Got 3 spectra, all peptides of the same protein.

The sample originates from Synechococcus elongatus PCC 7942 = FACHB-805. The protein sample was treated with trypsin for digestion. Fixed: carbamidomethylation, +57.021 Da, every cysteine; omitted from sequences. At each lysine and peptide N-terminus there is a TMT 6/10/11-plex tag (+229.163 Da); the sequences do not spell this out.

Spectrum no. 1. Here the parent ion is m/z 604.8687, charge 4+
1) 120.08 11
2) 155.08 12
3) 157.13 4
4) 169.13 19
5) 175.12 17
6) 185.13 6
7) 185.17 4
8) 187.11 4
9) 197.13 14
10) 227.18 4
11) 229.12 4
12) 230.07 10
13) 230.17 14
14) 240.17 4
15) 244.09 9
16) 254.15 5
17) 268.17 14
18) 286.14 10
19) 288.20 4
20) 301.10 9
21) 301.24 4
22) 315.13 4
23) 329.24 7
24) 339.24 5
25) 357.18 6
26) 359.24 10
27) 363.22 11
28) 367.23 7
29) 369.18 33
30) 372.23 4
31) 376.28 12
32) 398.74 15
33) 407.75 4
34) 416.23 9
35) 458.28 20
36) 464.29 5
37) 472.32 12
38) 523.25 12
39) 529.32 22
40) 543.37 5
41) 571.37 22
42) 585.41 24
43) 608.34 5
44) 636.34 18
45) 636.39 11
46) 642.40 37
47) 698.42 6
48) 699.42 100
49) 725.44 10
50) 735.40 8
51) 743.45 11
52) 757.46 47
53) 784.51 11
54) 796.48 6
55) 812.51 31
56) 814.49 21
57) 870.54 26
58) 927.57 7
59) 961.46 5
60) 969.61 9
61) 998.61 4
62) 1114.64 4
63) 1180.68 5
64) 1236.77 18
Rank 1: VELAGIPVGDPGLVLGDLIALR (near certain)
What each peak is: 155.08 (int(PG)), 157.13 (int(LA-CO)), 169.13 (int(PV-CO)), 175.12 (y1), 185.13 (int(LA)), 197.13 (int(PV)), 227.18 (int(LI)), 229.12 (int(DL)), 230.17 (tag ion), 254.15 (int(PVG)), 268.17 (int(GIP)), 286.14 (int(LGD)), 288.20 (y2), 301.24 (a1), 329.24 (b1), 359.24 (y3), 367.23 (int(GIPV)), 369.18 (int(PVGD)), 458.28 (b2), 472.32 (y4), 523.25 (int(PVGDPG)), 543.37 (a3), 571.37 (b3), 585.41 (y5), 642.40 (b4), 699.42 (b5), 757.46 (y7), 784.51 (a6), 812.51 (b6), 870.54 (y8), 969.61 (y9), 1180.68 (b10), 1236.77 (y12)

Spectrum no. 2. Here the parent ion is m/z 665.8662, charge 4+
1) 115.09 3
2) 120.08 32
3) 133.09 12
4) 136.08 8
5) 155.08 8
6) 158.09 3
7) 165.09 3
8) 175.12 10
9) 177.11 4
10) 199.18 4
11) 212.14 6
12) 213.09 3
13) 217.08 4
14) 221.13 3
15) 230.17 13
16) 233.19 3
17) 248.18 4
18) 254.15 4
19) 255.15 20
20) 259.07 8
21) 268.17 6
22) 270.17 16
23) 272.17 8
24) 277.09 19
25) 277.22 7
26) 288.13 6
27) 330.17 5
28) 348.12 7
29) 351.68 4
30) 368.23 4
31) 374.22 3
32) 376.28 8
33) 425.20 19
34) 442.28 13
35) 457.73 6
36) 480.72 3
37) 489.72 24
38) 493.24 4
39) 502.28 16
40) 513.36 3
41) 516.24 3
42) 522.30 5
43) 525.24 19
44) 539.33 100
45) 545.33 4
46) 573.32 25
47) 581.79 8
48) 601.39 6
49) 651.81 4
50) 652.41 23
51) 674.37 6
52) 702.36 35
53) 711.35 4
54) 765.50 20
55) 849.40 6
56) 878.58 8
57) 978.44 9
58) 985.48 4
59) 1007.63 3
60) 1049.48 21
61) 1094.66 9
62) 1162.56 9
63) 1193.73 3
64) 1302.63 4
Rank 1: GSQAEM[+15.9949]EAIGTFVSELLLPGLPR (very likely)
What each peak is: 120.08 (imm. F), 155.08 (int(PG)), 158.09 (y1-NH3), 175.12 (y1), 217.08 (int(SE)), 230.17 (tag ion), 255.15 (y2-NH3), 259.07 (int(EM[+15.9949]-H2O)), 268.17 (int(LPG)), 270.17 (y5²⁺), 272.17 (y2), 277.09 (int(EM[+15.9949])), 330.17 (int(SEL)), 348.12 (int(AEM[+15.9949])), 368.23 (y3-NH3), 374.22 (b2), 442.28 (y4), 502.28 (b3), 522.30 (y5-NH3), 539.33 (y5), 545.33 (a4), 573.32 (b4), 652.41 (y6), 674.37 (a5), 702.36 (b5), 765.50 (y7), 849.40 (b6), 878.58 (y8), 978.44 (b7), 985.48 (b8-CH4SO), 1007.63 (y9), 1049.48 (b8), 1094.66 (y10), 1162.56 (b9), 1193.73 (y11), 1302.63 (b11-H2O)

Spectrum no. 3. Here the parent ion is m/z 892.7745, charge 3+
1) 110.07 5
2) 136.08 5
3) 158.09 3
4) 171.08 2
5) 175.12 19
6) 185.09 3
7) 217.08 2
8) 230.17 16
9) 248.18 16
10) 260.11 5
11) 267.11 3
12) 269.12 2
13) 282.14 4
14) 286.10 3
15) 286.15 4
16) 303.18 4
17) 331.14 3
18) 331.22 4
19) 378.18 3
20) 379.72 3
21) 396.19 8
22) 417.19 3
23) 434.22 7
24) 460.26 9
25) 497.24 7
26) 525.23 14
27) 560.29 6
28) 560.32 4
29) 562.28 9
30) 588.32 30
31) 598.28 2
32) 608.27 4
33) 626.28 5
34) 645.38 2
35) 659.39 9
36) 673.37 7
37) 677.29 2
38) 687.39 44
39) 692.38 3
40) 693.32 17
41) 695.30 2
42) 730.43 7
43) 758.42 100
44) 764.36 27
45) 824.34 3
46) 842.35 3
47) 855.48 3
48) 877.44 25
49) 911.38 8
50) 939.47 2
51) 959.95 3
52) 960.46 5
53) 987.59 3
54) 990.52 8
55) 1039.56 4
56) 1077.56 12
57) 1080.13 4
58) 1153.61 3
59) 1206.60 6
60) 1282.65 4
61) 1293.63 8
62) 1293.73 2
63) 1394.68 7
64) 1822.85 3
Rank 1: TEQVAPPSNETSESLLAMQMQR (near certain)
What each peak is: 158.09 (y1-NH3), 175.12 (y1), 185.09 (int(PS)), 217.08 (int(SE)), 230.17 (tag ion), 260.11 (int(MQ)), 282.14 (int(PPS)), 286.15 (y2-NH3), 303.18 (y2), 331.14 (int(AMQ)), 331.22 (b1), 396.19 (int(PPSN)), 417.19 (y3-NH3), 434.22 (y3), 460.26 (b2), 525.23 (int(PPSNE)), 560.32 (a3), 562.28 (y4), 588.32 (b3), 626.28 (int(PPSNET)), 659.39 (a4), 687.39 (b4), 693.32 (y5), 730.43 (a5), 758.42 (b5), 764.36 (y6), 855.48 (b6), 877.44 (y7), 959.95 (y17²⁺), 960.46 (y17²⁺+i), 990.52 (y8), 1039.56 (b8), 1077.56 (y9), 1153.61 (b9), 1206.60 (y10), 1282.65 (b10), 1293.63 (y11), 1394.68 (y12)

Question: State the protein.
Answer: Putative OxPP cycle protein OpcA (opcA, Q54709).

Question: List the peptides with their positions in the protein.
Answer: GSQAEMEAIGTFVSELLLPGLPR (182-204), VELAGIPVGDPGLVLGDLIALR (344-365), TEQVAPPSNETSESLLAMQMQR (400-421).

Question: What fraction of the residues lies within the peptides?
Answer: Out of 445 residues, 67; that is 15%.